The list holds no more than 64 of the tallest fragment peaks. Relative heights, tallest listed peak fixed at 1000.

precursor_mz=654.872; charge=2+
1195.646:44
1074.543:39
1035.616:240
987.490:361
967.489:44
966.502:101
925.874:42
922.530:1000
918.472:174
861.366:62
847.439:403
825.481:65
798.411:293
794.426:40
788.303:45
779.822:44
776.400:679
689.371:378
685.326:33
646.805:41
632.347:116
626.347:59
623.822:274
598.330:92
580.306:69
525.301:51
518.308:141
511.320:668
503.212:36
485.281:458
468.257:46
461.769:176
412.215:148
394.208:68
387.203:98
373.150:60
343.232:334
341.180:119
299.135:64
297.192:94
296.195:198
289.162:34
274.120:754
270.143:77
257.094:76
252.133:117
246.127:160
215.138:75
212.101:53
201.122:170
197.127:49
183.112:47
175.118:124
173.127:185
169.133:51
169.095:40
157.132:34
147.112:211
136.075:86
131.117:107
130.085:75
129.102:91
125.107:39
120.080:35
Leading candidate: IC[+57.0215]LPAKDPAPVK
ID confidence: confident, 99%
Molecular formula: C59H101N15O16S; Intensity explained: 51%; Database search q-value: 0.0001; Organism: Caenorhabditis elegans; Neutral mass: 1307.729 Da; Order not shown by the fragments: A5-K6, P8-A9, P10-V11
Marked peaks: y1-18 129.102, y1-17 130.085, y1 147.112, internal PA 169.095, internal PV-28 169.133, internal PV 197.127, a2 246.127, b2 274.120, internal PAK 297.192, internal KDP 341.180, y3 343.232, b3 387.203, internal PAKD 412.215, y9^2 461.769, y5 511.320, y10^2 518.308, internal PAKDPA 580.306, y11^2 598.330, y6 626.347, b7 798.411, y8 825.481, y9 922.530, b9 966.502, y10 1035.616, y11 1195.646

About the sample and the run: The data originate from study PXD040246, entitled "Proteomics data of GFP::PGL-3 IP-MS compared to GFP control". The specimen is from Caenorhabditis elegans. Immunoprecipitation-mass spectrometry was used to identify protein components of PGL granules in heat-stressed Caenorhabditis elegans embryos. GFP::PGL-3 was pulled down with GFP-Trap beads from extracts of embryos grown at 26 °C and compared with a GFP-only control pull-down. Sample conditions: material: embryos; treatment: heat stress (26 °C); extract: GFP-Trap immunoprecipitation. Peptides were produced with trypsin as the protease. Spectra from Orbitrap Exploris 480, fragmentation method HCD.